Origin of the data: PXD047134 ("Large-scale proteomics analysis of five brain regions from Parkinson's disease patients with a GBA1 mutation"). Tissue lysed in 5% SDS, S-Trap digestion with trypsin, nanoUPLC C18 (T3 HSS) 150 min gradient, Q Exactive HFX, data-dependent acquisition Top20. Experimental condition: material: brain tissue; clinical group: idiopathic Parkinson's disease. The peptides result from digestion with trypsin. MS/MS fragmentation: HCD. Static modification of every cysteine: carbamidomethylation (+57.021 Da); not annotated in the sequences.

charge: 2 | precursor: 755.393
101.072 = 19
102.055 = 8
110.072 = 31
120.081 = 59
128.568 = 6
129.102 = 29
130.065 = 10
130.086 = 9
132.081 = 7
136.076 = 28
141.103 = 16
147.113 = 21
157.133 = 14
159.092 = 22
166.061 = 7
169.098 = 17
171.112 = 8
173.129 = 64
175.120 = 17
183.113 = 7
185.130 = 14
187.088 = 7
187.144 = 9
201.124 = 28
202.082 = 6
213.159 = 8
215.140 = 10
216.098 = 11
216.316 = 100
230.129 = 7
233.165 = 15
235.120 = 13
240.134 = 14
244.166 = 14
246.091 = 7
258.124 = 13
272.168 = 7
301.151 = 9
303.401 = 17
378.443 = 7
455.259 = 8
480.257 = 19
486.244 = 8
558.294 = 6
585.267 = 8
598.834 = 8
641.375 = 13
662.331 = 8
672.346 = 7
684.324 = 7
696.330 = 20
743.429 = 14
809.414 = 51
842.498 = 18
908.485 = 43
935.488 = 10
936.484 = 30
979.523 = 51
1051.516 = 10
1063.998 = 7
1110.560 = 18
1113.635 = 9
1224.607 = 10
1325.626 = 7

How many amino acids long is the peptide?
14 amino acid residues.

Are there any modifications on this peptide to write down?
No, none to report.

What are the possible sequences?
LATNMAVITDFSAR (prob. 0.99)

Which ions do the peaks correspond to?
120.081: immonium F, 157.133: a2, 175.120: y1, 185.130: b2, 480.257: y4, 585.267: b6-NH3, 696.330: y6, 809.414: y7, 908.485: y8, 979.523: y9, 1110.560: y10, 1224.607: y11

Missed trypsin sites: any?
The peptide contains none.

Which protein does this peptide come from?
Vacuolar protein sorting-associated protein 51 homolog (VPS51, Q9UID3), residues 139 to 152.

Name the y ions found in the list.
y1, y4, y6, y7, y8, y9, y10 and y11.